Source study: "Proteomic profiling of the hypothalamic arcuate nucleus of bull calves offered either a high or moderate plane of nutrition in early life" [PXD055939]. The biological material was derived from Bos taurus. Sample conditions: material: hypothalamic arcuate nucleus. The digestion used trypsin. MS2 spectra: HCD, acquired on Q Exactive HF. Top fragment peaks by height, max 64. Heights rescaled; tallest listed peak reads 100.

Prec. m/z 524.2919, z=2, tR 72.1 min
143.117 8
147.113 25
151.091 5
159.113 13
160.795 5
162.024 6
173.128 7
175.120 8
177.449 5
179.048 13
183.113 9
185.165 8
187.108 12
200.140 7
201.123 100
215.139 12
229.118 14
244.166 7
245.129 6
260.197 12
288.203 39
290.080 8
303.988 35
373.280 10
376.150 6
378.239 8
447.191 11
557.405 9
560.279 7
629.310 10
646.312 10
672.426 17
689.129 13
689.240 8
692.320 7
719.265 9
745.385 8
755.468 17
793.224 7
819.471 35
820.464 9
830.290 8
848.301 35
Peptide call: DIM[Oxidation]DALILK, secure, 99%
Modified residues: oxidation on M3 | Elemental formula: C46H82N10O15S | Theoretical neutral mass: 1046.5682 Da | Mass error: +1.0 ppm | Explained intensity: 42% | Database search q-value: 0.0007 | Source protein: Leucine rich repeat containing 47 (LRRC47, A0AAA9TA93) | Protein positions: 564-572 | Neutral mass: 1046.569 Da
Interpreted peaks:
* 147.113 = y1
* 260.197 = y2
* 373.280 = y3
* 557.405 = y5
* 672.426 = y6
* 819.471 = y7
* 229.118 = b2
* 376.150 = b3
* 755.468 = y7-CH4SO
* 201.123 = a2
* 447.191 = int IM[Oxidation]DA